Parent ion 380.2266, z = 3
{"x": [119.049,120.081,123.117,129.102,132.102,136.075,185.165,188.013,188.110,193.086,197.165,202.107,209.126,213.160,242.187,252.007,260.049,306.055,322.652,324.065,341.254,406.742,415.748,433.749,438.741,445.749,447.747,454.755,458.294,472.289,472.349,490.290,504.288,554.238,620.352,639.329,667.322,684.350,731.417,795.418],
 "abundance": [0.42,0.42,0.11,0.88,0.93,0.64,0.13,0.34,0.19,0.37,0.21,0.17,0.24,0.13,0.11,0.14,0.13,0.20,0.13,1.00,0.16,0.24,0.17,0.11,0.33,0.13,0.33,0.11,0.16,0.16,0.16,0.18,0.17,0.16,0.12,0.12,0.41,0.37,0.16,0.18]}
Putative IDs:
1) M(ox)RYSLKVLL (prob. 99%)
Formula: C52H91N13O13S | Theoretical neutral mass: 1137.6580 Da | Explained intensity: 35% | Bonds covered: 5 of 8 | From protein: Carnitine O-palmitoyltransferase 1, liver isoform (CPT1A, P50416) | Taxon: Homo sapiens | Measured neutral mass: 1137.658 Da
Peak labels:
132.102,y1
472.349,y4
554.238,b4
667.322,b5
795.418,b6
447.747,b7^2+
504.288,b8^2+
731.417,b6-CH4SO
438.741,b7-H2O^2+
639.329,a5
341.254,int. LKV
136.075,immonium Y

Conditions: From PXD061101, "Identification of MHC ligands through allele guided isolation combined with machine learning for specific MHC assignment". The sample was prepared from Homo sapiens. Conditions of this sample: strain: LP-1; material: cell line MHC class I immunopeptides; extract: sequential acetonitrile elution (mix). No protease step here; the peptides were measured undigested. Fragmentation by HCD; spectra measured on Q Exactive.